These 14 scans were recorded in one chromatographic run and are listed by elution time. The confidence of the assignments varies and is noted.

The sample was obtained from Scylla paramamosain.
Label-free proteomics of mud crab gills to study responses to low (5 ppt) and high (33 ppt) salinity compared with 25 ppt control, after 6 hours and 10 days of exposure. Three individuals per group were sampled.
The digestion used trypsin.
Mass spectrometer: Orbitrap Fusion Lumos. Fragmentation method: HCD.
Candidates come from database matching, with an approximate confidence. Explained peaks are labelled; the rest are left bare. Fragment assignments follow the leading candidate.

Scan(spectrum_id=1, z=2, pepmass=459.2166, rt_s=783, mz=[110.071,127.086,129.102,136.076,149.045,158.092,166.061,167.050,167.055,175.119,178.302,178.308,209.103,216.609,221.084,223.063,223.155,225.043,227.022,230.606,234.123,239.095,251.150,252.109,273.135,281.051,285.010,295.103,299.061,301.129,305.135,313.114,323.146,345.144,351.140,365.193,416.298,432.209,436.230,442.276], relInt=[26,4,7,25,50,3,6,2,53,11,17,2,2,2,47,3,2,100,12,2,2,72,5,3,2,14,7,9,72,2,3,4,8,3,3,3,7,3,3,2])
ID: not identified

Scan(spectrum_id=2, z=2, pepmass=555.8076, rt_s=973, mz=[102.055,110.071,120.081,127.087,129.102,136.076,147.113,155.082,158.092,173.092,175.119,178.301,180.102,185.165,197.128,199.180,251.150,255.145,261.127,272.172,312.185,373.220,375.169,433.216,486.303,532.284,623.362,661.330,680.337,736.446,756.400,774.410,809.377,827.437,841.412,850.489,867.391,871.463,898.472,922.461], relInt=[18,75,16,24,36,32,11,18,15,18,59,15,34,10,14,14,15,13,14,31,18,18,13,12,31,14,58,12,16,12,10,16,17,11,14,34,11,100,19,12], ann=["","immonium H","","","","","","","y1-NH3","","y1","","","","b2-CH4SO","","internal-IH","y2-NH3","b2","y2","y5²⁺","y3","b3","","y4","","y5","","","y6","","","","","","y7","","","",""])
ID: LM[Oxidation]NIHITPR - 99%
Explained intensity: 45%; Bond coverage: 7 of 8; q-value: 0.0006; Protein match: 6-phosphofructo-2-kinase domain-containing protein (O3P69_005362, A0AAW0UBQ6); Specificity: one end was not made by the enzyme

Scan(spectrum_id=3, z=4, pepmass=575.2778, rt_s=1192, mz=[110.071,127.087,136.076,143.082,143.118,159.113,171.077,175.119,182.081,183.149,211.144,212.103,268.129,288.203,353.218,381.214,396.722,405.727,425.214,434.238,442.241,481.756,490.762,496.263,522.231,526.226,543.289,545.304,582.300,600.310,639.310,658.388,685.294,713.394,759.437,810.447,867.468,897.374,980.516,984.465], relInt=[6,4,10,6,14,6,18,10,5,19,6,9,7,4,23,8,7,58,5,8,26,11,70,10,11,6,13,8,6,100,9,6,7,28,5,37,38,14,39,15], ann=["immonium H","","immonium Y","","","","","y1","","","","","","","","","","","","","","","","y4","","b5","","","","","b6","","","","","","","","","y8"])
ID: HTETGIITSPNYPNNYPHSR - 75%

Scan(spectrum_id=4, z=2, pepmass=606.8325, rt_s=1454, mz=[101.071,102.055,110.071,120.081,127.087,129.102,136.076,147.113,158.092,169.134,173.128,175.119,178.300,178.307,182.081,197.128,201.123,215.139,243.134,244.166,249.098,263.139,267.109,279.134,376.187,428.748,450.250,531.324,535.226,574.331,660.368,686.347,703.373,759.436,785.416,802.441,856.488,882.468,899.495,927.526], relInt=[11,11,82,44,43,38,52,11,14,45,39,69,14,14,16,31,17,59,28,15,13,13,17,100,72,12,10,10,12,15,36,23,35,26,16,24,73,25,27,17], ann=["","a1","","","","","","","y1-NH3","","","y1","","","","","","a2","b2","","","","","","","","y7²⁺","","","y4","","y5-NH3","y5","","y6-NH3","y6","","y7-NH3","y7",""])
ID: ELAPVEEK[Carbamyl]VR - 85%
Explained intensity: 29%; Bond coverage: 6 of 9; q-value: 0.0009; Protein match: Uncharacterized protein (O3P69_015136, A0AAW0T3F9)

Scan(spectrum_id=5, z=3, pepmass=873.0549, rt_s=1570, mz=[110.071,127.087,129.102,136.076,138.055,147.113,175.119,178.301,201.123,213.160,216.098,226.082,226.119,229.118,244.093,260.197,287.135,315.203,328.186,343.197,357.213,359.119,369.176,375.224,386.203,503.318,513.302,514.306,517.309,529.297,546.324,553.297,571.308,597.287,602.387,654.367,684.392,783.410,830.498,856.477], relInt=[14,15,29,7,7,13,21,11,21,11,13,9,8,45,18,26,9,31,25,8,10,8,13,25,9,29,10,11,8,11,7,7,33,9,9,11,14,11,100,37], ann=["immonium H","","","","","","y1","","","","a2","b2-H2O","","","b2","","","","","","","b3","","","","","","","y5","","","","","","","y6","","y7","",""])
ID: NEDDQLISTNETEETDEHGATIR - 90%
Explained intensity: 16%; Bond coverage: 6 of 22; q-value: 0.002; Protein match: Calponin-homology (CH) domain-containing protein (O3P69_019218, A0AAW0SWZ8); Specificity: one end was not made by the enzyme

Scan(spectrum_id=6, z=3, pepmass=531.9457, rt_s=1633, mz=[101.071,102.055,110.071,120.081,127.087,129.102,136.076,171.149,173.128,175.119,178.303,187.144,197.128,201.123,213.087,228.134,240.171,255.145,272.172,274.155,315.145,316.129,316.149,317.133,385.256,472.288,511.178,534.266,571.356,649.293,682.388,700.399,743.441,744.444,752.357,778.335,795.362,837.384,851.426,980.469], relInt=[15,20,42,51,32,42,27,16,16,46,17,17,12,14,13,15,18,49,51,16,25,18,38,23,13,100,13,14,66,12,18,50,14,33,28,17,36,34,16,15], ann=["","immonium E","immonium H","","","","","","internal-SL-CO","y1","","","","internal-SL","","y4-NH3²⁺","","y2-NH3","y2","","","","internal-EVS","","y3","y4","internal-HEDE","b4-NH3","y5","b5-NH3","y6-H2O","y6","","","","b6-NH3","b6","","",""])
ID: K[Carbamyl]LHEDEVEVSLPR - 75%; [Carbamyl]-KLHEDEVEVSLPR - 10%
Too few site-determining ions to place the modification firmly.
Protein match: Serpin domain-containing protein (O3P69_015334, A0AAW0T4Z8)

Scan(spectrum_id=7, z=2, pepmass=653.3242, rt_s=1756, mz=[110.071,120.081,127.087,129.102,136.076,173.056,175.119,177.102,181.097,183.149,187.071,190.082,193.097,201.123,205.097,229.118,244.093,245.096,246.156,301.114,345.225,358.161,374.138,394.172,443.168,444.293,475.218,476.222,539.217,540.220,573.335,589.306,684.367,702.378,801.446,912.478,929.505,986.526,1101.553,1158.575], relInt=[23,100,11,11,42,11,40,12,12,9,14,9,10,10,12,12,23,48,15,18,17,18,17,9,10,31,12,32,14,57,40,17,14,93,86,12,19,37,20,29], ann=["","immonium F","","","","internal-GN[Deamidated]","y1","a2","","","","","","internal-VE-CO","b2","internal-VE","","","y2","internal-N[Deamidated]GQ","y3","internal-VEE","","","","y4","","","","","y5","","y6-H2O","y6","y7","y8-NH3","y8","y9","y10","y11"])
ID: FGN[Deamidated]GQVEEVVAR - 99%
Explained intensity: 63%; Bond coverage: 11 of 11; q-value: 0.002; Protein match: formyltetrahydrofolate dehydrogenase (O3P69_018098, A0AAW0THQ8)

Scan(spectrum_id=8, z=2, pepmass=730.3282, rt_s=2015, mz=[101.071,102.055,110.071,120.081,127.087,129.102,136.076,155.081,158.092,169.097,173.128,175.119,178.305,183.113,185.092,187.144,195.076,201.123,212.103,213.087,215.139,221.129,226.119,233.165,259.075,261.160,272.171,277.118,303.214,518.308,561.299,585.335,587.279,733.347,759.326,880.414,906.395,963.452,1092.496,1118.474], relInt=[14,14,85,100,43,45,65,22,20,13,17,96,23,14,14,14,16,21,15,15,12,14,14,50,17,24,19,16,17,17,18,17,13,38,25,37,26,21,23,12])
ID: not identified

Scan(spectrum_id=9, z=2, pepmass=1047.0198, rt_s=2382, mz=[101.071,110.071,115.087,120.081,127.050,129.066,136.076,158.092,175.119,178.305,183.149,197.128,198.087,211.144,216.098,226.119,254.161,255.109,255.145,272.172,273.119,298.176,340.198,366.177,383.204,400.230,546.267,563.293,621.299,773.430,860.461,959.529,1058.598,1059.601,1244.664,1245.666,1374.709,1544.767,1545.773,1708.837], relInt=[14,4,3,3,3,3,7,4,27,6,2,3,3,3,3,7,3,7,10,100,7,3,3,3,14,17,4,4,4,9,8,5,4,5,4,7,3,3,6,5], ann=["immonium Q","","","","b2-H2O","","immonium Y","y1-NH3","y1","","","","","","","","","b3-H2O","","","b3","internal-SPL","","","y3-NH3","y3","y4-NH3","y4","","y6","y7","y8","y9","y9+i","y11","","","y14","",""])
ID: GSQIYGNEGEVVSPLYPQR - 90%; GSQIYGNEGEVVSPLYQPR - 5%
The order of two neighbouring residues is in doubt.
Explained intensity: 45%; Bond coverage: 10 of 18; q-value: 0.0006; Protein match: Cubilin (O3P69_001286, A0AAW0URK2); Specificity: one end was not made by the enzyme

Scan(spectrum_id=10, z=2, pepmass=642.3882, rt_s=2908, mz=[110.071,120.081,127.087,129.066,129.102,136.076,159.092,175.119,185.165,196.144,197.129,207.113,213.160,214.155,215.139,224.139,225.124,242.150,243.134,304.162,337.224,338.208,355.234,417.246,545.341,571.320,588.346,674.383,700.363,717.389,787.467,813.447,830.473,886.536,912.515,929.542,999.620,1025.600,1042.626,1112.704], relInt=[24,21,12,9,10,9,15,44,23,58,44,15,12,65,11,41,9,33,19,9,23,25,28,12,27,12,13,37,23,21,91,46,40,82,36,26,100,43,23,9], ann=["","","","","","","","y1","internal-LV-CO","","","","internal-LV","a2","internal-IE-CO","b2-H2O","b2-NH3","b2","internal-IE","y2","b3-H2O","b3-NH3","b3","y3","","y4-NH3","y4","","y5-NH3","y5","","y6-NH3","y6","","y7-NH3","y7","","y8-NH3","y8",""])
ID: QLLVIEK[Carbamyl]LER - 90%
Explained intensity: 53%; Bond coverage: 8 of 9; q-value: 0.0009; Protein match: Uncharacterized protein (O3P69_001534, A0AAW0UY49)

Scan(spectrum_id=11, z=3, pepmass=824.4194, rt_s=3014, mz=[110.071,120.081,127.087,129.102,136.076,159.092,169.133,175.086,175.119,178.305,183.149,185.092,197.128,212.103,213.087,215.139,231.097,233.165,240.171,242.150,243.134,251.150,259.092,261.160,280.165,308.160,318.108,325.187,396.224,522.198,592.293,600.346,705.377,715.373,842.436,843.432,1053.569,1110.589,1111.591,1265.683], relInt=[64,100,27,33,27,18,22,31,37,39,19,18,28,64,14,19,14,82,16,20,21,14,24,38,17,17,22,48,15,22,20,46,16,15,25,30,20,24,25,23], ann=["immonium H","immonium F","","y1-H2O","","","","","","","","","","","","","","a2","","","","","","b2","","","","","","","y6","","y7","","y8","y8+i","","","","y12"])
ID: FLEELQNTTEPVVQHLSEASAK isolated at M+1 - 60%

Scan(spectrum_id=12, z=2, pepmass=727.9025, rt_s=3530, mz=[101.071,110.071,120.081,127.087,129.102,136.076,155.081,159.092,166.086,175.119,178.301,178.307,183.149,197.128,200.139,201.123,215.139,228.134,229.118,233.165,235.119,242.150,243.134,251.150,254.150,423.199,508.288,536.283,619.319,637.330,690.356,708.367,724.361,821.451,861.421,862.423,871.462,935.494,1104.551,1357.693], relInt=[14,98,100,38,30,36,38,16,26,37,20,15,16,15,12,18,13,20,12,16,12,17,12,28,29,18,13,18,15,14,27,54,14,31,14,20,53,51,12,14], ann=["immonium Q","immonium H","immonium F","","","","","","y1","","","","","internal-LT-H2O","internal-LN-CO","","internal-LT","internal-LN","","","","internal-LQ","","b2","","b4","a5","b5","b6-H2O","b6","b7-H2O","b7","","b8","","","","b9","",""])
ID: LHDGLTALNLQLF - 99%
Explained intensity: 55%; Bond coverage: 8 of 12; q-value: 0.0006; Protein match: Alanine--glyoxylate aminotransferase (O3P69_000504, A0AAW0UW73); Specificity: one end was not made by the enzyme

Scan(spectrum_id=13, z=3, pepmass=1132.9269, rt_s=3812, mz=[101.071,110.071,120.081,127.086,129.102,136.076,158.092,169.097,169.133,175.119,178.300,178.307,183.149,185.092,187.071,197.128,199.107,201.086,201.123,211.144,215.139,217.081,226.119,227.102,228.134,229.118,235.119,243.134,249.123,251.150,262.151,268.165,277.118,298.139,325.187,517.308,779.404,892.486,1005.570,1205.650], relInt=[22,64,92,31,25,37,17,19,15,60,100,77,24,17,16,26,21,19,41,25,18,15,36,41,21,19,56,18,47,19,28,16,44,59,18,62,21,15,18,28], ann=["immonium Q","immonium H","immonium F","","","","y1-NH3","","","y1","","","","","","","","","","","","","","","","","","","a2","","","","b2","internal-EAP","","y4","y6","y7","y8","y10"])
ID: FEAPEALFQPHLINVEGQGIAELLFDTIQR isolated at M+1 - 60%

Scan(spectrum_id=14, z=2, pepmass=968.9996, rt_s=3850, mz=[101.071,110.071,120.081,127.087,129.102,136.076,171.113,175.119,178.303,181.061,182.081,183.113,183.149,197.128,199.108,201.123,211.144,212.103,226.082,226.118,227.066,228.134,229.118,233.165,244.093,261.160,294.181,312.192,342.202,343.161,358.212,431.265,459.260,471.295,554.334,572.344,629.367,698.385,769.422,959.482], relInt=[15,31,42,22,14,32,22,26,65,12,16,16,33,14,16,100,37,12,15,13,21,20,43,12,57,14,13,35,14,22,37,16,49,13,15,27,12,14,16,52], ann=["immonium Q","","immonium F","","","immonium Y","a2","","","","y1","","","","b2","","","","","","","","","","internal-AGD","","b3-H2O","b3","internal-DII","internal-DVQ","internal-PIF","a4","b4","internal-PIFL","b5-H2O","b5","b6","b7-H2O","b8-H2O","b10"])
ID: TPIFLGSAGDVQDIIDLY - 90%
Explained intensity: 51%; Bond coverage: 7 of 17; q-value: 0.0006; Specificity: one end was not made by the enzyme